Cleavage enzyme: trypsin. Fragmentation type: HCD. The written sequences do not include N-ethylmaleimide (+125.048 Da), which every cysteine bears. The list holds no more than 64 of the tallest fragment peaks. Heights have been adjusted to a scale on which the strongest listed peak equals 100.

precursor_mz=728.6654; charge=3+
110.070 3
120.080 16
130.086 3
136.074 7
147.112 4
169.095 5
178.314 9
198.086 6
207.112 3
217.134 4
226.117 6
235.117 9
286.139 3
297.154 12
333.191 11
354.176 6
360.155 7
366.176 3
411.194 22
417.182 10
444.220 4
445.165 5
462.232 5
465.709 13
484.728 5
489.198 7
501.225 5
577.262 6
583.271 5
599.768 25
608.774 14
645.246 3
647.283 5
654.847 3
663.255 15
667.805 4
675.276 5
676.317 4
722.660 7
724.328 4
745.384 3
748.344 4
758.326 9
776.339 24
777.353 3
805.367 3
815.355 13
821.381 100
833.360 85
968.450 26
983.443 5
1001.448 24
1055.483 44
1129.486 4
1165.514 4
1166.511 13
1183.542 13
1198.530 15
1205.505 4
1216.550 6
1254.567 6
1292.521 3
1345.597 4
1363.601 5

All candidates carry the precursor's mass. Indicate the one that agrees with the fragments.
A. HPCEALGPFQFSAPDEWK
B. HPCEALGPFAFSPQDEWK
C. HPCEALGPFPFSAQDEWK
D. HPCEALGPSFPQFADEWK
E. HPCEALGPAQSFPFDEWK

Choice E (HPCEALGPAQSFPFDEWK). Counting the matched b and y ions gives 12 for A, 12 for B, 12 for C, 12 for D and 24 for E.

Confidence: confident, 99%
Fragment ions: 147.11 = y1, 333.19 = y2, 462.23 = y3, 577.26 = y4, 724.33 = y5, 821.38 = y6, 411.19 = y6^2, 968.45 = y7, 484.73 = y7^2, 1055.48 = y8, 1183.54 = y9, 1254.57 = y10, 676.32 = y11^2, 235.12 = b2, 663.26 = b5, 776.34 = b6, 833.36 = b7, 417.18 = b7^2, 465.71 = b8^2, 1001.45 = b9, 501.23 = b9^2, 1216.55 = b11, 608.77 = b11^2, 1363.60 = b12, 130.09 = y1-17, 444.22 = y3-18, 1166.51 = y9-17, 583.27 = y9-18^2, 667.81 = y11-17^2, 445.17 = b3-18, 645.25 = b5-18, 758.33 = b6-18, 815.36 = b7-18, 983.44 = b9-18, 1198.53 = b11-18, 599.77 = b11-18^2, 1345.60 = b12-18, 748.34 = a6, 805.37 = a7, 722.66 = precursor-18^3, 169.10 = int PA, 226.12 = int GPA, 297.15 = int PAQ, 354.18 = int GPAQ, 360.16 = int PFD, 489.20 = int PFDE, 675.28 = int PFDEW, 110.07 = immonium H, 120.08 = immonium F